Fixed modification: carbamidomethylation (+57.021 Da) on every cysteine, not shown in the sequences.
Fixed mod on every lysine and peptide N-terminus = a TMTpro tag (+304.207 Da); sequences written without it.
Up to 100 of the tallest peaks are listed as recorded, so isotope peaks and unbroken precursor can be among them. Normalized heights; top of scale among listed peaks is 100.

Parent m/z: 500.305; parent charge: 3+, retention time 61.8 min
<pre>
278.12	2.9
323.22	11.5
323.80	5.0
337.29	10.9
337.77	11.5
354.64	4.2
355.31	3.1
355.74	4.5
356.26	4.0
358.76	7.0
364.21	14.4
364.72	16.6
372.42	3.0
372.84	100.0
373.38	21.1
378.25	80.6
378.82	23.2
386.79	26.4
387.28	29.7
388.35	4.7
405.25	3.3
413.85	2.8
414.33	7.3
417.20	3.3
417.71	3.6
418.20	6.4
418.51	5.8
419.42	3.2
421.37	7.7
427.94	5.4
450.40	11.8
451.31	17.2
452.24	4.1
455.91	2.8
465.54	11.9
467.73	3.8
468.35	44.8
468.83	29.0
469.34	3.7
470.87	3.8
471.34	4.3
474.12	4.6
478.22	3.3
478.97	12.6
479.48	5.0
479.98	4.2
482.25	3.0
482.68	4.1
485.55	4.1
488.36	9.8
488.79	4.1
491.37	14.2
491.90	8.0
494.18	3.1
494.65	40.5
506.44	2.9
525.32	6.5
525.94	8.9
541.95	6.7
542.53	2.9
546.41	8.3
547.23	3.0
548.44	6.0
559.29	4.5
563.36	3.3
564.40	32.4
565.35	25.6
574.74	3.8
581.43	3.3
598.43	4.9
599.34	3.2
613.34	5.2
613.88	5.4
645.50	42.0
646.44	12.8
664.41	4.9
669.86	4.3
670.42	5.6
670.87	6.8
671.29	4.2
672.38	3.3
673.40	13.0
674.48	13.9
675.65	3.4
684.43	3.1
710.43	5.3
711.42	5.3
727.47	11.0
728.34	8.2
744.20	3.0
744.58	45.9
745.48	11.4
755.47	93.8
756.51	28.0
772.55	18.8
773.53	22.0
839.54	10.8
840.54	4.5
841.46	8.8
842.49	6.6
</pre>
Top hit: LQVVPVAANQR
Confidence in the match: 0.99
Lower-ranked matches: none
Mods: only the fixed ones
Formula: C60[13C]7H116N18[15N]2O18
Monoisotopic mass: 1497.8952 Da
Bonds covered: 7 of 10
Measured neutral mass: 1497.893 Da
Annotation: y3 417.20, y4 488.36, y5 559.29, y7 755.47, y7²⁺ 378.25, b2 546.41, b3 645.50, b4 744.58, b4²⁺ 372.84, b5 841.46, b4-NH3 727.47, precursor-H2O³⁺ 494.65, b2 13C 547.23, b3 13C 646.44, b4 13C 745.48, y7 13C 756.51

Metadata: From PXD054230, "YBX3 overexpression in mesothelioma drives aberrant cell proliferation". The sample material stems from Homo sapiens. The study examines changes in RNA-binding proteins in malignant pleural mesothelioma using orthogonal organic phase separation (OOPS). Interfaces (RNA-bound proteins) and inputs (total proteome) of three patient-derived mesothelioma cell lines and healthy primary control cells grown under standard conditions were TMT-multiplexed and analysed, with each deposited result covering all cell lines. Recorded for this sample: material: cultured cells; extract: OOPS interface (RNA-bound proteins); mixed conditions: mesothelioma patient-derived cell lines 7T, 8T, 13T and healthy primary control cells. enzyme=trypsin. Instrument: Orbitrap Fusion Lumos, CID. Fragment m/z values are accurate only to about 0.5.